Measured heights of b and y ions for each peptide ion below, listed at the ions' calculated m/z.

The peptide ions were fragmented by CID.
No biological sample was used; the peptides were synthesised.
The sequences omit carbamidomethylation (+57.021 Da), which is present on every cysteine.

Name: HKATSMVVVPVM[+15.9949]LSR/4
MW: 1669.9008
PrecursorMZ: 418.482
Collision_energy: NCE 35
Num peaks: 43
169.103 12 b3++
175.119 64 y1
175.764 4 b5+++
188.121 11 y3++
219.444 23 b6+++
252.467 5 b7+++
261.639 153 y4++
262.151 148 y2
263.143 23 b5++
266.161 2 b2
285.490 9 b8+++
311.173 14 y5++
318.513 44 b9+++
328.663 20 b6++
337.198 8 b3
350.864 722 b10+++
359.699 407 y6++
375.235 624 y3
378.197 48 b7++
383.886 156 b11+++
409.234 85 y7++
427.731 200 b8++
438.246 10 b4
470.593 65 b13+++
477.265 999 b9++
499.604 24 b14+++
508.302 14 y9++
511.955 19 y14+++
522.270 738 y4
525.792 314 b10++
575.326 609 b11++
617.338 24 y11++
621.339 31 y5
648.844 99 b12++
656.318 3 b6
703.381 1 y13++
705.386 6 b13++
718.392 66 y6
755.387 8 b7
817.460 1 y7
854.455 22 b8
953.524 6 b9
1050.576 1 b10

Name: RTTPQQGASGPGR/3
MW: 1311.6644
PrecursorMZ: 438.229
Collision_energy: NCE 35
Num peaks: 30
165.100 6 y3++
175.119 25 y1
228.632 17 b4++
232.140 8 y2
237.127 28 y5++
258.156 5 b2
272.646 27 y6++
292.661 151 b5++
301.156 57 y7++
329.193 91 y3
356.690 190 b6++
359.204 89 b3
365.186 77 y8++
386.215 288 y4
420.720 999 b8++
429.215 330 y9++
456.257 28 b4
464.236 251 b9++
473.247 242 y5
477.741 96 y10++
492.746 84 b10++
528.265 30 y11++
541.273 5 b11++
544.284 50 y6
584.315 115 b5
601.305 119 y7
712.374 26 b6
729.364 14 y8
769.395 9 b7
840.432 13 b8

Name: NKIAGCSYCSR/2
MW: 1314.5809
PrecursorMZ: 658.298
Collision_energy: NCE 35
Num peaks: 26
243.145 115 b2
262.151 38 y2
356.229 241 b3
366.179 2 b7++
422.182 33 y3
427.266 117 b4
445.168 3 y7++
447.711 4 b8++
480.687 3 y8++
484.288 29 b5
527.726 4 b9++
537.229 23 y9++
571.242 8 b10++
585.245 62 y4
601.276 79 y10++
644.318 38 b6
672.277 66 y5
731.350 27 b7
832.308 77 y6
889.329 405 y7
894.414 16 b8
960.366 999 y8
1054.444 16 b9
1073.450 464 y9
1141.476 11 b10
1201.545 1 y10